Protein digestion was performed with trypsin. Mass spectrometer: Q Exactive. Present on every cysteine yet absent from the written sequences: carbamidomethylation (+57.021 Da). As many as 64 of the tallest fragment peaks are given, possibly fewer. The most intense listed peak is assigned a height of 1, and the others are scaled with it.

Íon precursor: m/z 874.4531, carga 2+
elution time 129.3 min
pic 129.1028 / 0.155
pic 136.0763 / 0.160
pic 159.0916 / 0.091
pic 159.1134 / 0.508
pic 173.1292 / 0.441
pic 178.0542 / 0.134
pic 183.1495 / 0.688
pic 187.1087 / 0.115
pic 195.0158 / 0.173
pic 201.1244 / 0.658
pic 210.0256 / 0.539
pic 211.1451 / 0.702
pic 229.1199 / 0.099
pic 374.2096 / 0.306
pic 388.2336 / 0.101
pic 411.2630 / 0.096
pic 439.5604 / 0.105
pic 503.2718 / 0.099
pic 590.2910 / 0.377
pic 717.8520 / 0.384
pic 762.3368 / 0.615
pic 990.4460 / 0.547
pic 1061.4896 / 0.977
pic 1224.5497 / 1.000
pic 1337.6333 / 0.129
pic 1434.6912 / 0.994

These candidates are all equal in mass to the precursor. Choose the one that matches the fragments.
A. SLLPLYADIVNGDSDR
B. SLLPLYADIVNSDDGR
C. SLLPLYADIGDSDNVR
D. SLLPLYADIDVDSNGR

C
In terms of matched b and y ions, the counts are 9 for A, 9 for B, 11 for C and 9 for D.

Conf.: 90%
Annotated peaks: 136.0763 = immonium Y, 173.1292 = a2, 183.1495 = internal LP-CO, 201.1244 = b2, 211.1451 = internal LP, 229.1199 = internal DI, 374.2096 = internal PLY, 388.2336 = y3, 411.2630 = b4, 590.2910 = y5, 717.8520 = y13++, 762.3368 = y7, 990.4460 = y9, 1061.4896 = y10, 1224.5497 = y11, 1337.6333 = y12, 1434.6912 = y13